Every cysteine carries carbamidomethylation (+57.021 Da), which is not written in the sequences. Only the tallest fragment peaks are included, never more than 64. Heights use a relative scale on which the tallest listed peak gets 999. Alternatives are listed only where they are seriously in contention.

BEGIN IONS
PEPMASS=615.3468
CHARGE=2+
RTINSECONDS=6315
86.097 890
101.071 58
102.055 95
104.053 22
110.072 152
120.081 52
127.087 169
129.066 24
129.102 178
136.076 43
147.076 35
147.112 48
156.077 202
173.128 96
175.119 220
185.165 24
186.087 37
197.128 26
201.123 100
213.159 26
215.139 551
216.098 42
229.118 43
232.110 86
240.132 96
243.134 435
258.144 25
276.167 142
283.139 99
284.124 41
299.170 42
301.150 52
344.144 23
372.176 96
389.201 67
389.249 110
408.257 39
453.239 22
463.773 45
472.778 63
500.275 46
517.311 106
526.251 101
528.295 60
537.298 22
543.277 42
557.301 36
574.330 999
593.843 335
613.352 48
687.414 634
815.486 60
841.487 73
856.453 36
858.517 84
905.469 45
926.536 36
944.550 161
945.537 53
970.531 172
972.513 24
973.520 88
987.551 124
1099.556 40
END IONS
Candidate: [Carbamyl]-LEEKIGQLTR (0.80); else LEEK[Carbamyl]IGQLTR (0.20)
Localization is not certain.
Species: Homo sapiens | Observed mass: 1228.679 Da
Peaks accounted for under the best match: y1 at 175.119, y2 at 276.167, y3 at 389.249, y4 at 517.311, y5 at 574.330, y6 at 687.414, y7^2 at 408.257, y8 at 944.550, y8^2 at 472.778, y9^2 at 537.298, b4 at 543.277, b9^2 at 528.295, y4-NH3 at 500.275, y5-NH3 at 557.301, y8-H2O at 926.536, y8-H2O^2 at 463.773, b4-NH3 at 526.251, a1 at 129.102, a2 at 258.144, int GQ at 186.087, int LT-H2O at 197.128, int LT at 215.139, int IGQ at 299.170, imm L/I at 86.097, imm Q at 101.071, imm E at 102.055

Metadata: Sample from Homo sapiens. Sample conditions: strain: LoVo. For digestion, trypsin was used. Fragmentation | HCD.